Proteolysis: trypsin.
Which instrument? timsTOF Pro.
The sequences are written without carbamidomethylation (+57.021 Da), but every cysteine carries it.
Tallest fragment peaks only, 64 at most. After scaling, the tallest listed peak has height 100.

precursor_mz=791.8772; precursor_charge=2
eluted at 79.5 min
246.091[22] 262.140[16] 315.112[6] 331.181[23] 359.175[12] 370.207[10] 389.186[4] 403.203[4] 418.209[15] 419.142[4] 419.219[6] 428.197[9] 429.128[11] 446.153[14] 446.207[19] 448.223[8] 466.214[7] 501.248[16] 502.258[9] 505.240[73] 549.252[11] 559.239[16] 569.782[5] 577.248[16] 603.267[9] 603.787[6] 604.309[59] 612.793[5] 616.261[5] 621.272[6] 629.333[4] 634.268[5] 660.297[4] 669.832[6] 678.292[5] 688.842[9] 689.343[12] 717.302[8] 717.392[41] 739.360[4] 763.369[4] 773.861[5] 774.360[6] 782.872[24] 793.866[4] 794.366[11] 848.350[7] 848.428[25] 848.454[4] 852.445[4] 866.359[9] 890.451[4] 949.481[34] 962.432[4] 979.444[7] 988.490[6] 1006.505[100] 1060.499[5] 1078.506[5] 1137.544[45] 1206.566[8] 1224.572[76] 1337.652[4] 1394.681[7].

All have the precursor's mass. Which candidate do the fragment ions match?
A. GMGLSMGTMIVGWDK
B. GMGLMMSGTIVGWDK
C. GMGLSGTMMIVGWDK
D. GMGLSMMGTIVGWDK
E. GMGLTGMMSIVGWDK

GMGLSMGTMIVGWDK, candidate A. Matches among the b and y ions: 22 for A, 15 for B, 18 for C, 19 for D and 15 for E.

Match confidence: 99%
Fragment annotation: b3 at 246.091; y2 at 262.140; a4 at 331.181; b4 at 359.175; internal-MGLS at 389.186; internal-GTMI at 403.203; b5-H2O at 428.197; b5 at 446.207; y3 at 448.223; y4 at 505.240; a6 at 549.252; b6-H2O at 559.239; b6 at 577.248; y11-H2O++ at 603.787; y5 at 604.309; y11++ at 612.793; b7-H2O at 616.261; b7 at 634.268; y13-H2O++ at 688.842; y13-H2O++ isotope at 689.343; b8-H2O at 717.302; y6 at 717.392; y14++ at 763.369; precursor-H2O++ at 782.872; b9-H2O at 848.350; y7 at 848.428; b9 at 866.359; y8 at 949.481; b10 at 979.444; y9-H2O at 988.490; y9 at 1006.505; b11-H2O at 1060.499; b11 at 1078.506; y10 at 1137.544; y11-H2O at 1206.566; y11 at 1224.572; y12 at 1337.652; y13 at 1394.681